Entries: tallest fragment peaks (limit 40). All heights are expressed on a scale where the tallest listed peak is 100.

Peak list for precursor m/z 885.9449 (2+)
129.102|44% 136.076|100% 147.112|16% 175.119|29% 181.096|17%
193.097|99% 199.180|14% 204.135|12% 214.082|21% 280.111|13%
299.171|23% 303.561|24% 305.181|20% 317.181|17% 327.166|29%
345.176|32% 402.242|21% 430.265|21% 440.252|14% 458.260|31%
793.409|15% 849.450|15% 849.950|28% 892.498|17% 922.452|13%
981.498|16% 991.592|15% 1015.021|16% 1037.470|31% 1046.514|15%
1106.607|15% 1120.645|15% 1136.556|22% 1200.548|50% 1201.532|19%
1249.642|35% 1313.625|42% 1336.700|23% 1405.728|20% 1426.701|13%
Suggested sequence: GSSLIIYDIM(ox)DEITGK, 0.99
Mods: oxidation on M10
Theoretical neutral mass: 1769.8757 Da
Backbone bonds with an ion: 8 of 15
Protein match: Small ribosomal subunit protein mS39 (PTCD3, Q2KI62)
Residues: 391-406
Neutral mass: 1769.875 Da
Fragment matches:
immonium Y: 136.076
y10: 1200.548
y1-H2O: 129.102
y11: 1313.625
b4: 345.176
b5: 458.260
y9: 1037.470
b4-H2O: 327.166
a5: 430.265
b3-H2O: 214.082
y3: 305.181
a4: 317.181
y1: 147.112
b5-H2O: 440.252
y8: 922.452
y12: 1426.701
y2: 204.135

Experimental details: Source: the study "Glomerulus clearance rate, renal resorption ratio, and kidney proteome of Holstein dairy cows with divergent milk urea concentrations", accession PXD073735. The sample was obtained from Bos taurus. Sample details: strain: German Holstein; material: kidney cortex and medulla; medium: total mixed ration, 15% crude protein. The protein sample was treated with trypsin for digestion. What were the spectra measured on? Q Exactive HF.